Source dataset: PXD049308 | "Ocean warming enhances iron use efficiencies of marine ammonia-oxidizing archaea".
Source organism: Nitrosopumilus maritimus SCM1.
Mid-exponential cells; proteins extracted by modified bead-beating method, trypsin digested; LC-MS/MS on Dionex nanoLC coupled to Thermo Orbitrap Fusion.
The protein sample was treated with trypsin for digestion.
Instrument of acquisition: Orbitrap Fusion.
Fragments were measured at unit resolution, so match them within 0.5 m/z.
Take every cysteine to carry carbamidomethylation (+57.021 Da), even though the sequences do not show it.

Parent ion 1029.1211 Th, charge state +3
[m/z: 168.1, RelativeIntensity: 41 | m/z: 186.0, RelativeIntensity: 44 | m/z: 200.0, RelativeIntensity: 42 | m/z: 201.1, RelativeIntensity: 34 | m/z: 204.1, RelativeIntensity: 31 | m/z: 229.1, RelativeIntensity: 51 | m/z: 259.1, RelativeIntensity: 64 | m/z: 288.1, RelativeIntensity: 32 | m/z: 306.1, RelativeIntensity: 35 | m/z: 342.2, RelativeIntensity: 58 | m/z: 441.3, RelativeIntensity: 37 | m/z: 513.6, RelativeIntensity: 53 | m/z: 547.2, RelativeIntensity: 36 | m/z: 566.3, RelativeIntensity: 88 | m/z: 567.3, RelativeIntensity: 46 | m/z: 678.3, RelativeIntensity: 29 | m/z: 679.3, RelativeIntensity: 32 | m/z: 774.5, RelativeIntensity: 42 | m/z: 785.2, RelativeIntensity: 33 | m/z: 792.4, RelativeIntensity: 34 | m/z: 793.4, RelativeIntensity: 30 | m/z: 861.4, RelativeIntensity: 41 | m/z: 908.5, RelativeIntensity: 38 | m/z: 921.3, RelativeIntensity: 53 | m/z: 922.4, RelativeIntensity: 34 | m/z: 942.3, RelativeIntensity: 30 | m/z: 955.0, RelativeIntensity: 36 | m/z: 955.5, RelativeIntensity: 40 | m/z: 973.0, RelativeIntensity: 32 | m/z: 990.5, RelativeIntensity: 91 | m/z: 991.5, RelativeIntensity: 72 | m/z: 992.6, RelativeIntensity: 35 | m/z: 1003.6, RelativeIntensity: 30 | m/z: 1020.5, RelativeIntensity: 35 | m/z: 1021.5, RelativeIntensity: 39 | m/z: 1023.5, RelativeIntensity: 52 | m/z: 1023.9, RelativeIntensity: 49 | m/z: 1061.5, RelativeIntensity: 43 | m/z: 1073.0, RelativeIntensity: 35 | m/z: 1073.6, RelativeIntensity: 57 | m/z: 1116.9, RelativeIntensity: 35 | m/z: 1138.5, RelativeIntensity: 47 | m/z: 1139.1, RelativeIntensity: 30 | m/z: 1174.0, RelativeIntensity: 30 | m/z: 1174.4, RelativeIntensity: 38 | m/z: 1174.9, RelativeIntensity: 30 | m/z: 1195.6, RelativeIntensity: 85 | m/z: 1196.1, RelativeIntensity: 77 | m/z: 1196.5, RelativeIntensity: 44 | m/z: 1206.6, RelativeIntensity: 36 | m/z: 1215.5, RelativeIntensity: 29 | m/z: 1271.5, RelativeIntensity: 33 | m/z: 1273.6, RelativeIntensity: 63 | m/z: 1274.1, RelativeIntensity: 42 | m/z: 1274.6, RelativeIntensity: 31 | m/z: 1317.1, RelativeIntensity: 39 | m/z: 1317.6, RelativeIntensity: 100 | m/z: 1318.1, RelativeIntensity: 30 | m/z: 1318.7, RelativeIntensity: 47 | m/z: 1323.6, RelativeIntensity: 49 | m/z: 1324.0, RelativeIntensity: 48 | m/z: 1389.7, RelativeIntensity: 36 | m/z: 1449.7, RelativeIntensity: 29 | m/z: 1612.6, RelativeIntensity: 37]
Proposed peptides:
- DILVANIDGEYCATDDSCTHSGASLSEGK [90%]
Modifications: only the fixed ones
Molecular formula: C125H197N35O52S2
Calculated mass: 3084.3288 Da
Matched intensity: 13%
Cleavages seen: 7 of 28
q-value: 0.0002
Protein match: Rieske (2Fe-2S) domain protein (Nmar_0308, A9A420)
Measured neutral mass: 3084.341 Da
Fragment matches: 186.0 = y2-H2O; 204.1 = y2; 229.1 = b2; 342.2 = b3; 441.3 = b4; 942.3 = y18(2+); 1073.6 = y11; 1174.4 = y22(2+); 1215.5 = y12-H2O